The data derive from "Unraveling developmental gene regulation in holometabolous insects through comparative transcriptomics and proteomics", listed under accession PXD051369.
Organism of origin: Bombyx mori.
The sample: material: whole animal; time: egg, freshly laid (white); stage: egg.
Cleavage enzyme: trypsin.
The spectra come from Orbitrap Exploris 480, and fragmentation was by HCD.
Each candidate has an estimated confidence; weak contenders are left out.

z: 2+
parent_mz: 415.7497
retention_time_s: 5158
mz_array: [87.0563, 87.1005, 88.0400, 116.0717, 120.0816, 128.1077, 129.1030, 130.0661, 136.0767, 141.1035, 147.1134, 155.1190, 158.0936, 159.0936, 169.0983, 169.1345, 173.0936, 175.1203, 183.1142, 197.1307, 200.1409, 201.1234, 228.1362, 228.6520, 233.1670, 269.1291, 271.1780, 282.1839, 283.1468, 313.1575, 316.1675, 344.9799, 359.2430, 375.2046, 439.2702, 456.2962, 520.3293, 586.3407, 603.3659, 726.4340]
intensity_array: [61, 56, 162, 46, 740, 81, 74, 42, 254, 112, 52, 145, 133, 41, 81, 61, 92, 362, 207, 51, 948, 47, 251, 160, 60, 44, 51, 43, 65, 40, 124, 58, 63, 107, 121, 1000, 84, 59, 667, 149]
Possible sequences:
* NLFPALR (almost certain)
Molecular formula: C39H63N11O9
Monoisotopic mass: 829.4810 Da
Error: +4.6 ppm
Share of listed intensity explained: 73%
Protein: UDP-glucose:glycoprotein glucosyltransferase (A0A8R2R505)
Neutral mass: 829.485 Da
Fragment ions:
a1: 87.0563
F immonium: 120.0816
PA-28 internal: 141.1035
y1-17: 158.0936
PA internal: 169.0983
y1: 175.1203
a2: 200.1409
b2: 228.1362
y4^2: 228.6520
y2-17: 271.1780
PAL internal: 282.1839
FPA internal: 316.1675
y3: 359.2430
b3: 375.2046
y4-17: 439.2702
y4: 456.2962
y5-17: 586.3407
y5: 603.3659